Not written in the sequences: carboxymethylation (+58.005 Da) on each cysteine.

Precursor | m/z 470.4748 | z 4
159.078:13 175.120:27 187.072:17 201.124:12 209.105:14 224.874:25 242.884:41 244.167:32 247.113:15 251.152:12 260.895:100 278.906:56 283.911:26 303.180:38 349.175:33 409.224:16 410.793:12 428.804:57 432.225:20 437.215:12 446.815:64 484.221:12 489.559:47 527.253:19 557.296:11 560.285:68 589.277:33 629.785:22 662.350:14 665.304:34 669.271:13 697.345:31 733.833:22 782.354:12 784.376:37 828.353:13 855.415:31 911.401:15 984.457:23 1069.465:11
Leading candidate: IGELHACIEASHQEQR
How sure: very strong
Formula: C77H123N25O28S
Theoretical neutral mass: 1877.8690 Da
Bonds covered: 14 of 15
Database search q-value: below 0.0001
Protein: Nuclear mitotic apparatus protein 1 (Numa1, E9Q7G0)
Taxon: Mus musculus
Precursor neutral mass: 1877.870 Da
Peaks accounted for:
159.078 13 internal-AS
175.120 27 y(1)
187.072 17 internal-GE
201.124 12 unassigned
209.105 14 internal-HA
224.874 25 unassigned
242.884 41 unassigned
244.167 32 unassigned
247.113 15 unassigned
251.152 12 internal-LH
260.895 100 unassigned
278.906 56 unassigned
283.911 26 unassigned
303.180 38 y(2)
349.175 33 y(5) 2+
409.224 16 unassigned
410.793 12 unassigned
428.804 57 unassigned
432.225 20 y(3)
437.215 12 internal-GELH
446.815 64 unassigned
484.221 12 y(8)-NH3 2+
489.559 47 y(12) 3+
527.253 19 y(13) 3+
557.296 11 unassigned
560.285 68 y(4)
589.277 33 y(15) 3+
629.785 22 y(10) 2+
662.350 14 unassigned
665.304 34 y(11) 2+
669.271 13 unassigned
697.345 31 y(5)
733.833 22 y(12) 2+
782.354 12 b(7)
784.376 37 y(6)
828.353 13 unassigned
855.415 31 y(7)
911.401 15 unassigned
984.457 23 y(8)
1069.465 11 unassigned

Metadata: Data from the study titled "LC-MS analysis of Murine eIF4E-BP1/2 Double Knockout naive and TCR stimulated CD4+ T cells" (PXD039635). The sample was obtained from Mus musculus. Proteomes of naive CD4+ T cells from eIF4E-BP1/2 double knockout and wild type mice are compared before and after 48 h TCR stimulation. The design tests the effect of loss of the eIF4E-binding proteins and of T cell stimulation. Sample details: material: CD4+ T cells. Cleavage enzyme: trypsin. Run on Orbitrap Fusion.